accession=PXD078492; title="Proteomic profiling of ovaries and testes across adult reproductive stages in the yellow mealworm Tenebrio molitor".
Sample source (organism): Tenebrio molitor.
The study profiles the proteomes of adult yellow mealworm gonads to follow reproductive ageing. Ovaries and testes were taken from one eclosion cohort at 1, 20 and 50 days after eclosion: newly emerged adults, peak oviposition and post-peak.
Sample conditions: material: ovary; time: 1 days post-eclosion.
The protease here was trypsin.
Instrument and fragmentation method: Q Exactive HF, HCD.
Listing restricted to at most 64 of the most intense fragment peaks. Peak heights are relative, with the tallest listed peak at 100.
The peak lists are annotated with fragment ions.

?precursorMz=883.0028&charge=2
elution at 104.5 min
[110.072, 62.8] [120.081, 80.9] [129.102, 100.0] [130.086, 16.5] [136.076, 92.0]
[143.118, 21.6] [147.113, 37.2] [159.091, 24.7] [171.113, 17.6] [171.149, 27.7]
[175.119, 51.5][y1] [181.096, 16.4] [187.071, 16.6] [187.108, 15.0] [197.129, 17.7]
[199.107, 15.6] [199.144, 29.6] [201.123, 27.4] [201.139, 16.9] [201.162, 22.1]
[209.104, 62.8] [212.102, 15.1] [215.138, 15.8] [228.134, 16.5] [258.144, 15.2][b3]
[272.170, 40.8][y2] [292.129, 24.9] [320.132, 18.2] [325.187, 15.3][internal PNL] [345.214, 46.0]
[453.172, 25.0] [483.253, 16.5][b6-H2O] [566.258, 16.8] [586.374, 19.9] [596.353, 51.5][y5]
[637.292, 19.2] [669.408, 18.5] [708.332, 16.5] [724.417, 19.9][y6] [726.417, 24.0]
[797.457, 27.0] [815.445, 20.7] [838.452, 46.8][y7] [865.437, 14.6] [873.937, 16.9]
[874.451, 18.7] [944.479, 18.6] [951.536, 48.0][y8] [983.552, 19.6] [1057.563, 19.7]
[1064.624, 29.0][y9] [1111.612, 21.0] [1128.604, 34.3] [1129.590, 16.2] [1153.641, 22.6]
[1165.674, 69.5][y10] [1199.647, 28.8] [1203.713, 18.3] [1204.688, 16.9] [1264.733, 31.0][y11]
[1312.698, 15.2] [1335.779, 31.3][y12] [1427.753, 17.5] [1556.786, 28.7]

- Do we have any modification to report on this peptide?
  No, there is none to report.

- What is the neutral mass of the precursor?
  It comes to 1763.991 Da, via (m/z − 1.00728) × 2.

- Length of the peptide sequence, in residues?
  Length: 17 residues.

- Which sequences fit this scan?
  {"GSLTAAVTLLNQPNLPR": "firm"}